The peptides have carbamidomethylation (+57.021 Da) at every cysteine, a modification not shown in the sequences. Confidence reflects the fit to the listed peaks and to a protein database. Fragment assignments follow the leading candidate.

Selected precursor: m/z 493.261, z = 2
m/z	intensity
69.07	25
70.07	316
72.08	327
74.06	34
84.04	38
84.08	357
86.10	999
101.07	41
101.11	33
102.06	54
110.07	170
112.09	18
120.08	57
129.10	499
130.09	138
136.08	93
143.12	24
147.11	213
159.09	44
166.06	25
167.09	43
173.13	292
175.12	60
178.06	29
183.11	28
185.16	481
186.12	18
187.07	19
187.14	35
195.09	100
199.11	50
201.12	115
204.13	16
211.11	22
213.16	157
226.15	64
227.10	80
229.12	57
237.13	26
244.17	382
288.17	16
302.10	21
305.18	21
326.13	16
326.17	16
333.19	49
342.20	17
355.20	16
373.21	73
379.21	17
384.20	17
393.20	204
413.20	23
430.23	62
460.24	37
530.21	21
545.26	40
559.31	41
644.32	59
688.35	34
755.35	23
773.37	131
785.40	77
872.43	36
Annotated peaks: y1+ at 147.11; y2+ at 244.17; y3+ at 373.21; y4+ at 430.23; y5+ at 545.26; y6+ at 644.32; y7+ at 773.37; y8+ at 872.43; b2+ at 213.16; b3+ at 342.20; y1-H2O+ at 129.10; y1-NH3+ at 130.09; y2-H2O+ at 226.15; y3-H2O+ at 355.20; y4-NH3+ at 413.20; y7-H2O+ at 755.35; a2+ at 185.16; int GE at 187.07; int EP-CO at 199.11; int VE-CO at 201.12; int VE-H2O at 211.11; int EP at 227.10; int VE at 229.12; int DGE at 302.10; Imm-P at 70.07; Imm-V at 72.08; Imm-E-H2O at 84.04; Imm-K-NH3 at 84.08; Imm-L/I at 86.10; Imm-K at 101.11; Imm-E at 102.06
First choice: IVEVDGEPK [fairly high]
Molecular formula: C43H72N10O16; Theoretical neutral mass: 984.5128 Da; Intensity explained: 74%; Cleavages seen: 8 of 8; Protein: nicotinate phosphoribosyltransferase (pncB, B5Y9D9); Protein positions: 301-309; Neutral mass: 984.507 Da; Order taken from the database: none

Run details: Sample conditions: organism: SEM1b microbial consortium (Ruminiclostridium thermocellum, Coprothermobacter proteolyticus, Methanothermobacter thermautotrophicus and others); material: cells from culture; medium: spruce cellulose medium; time: 18 h. The peptides result from digestion with trypsin. Setup: Q Exactive, HCD.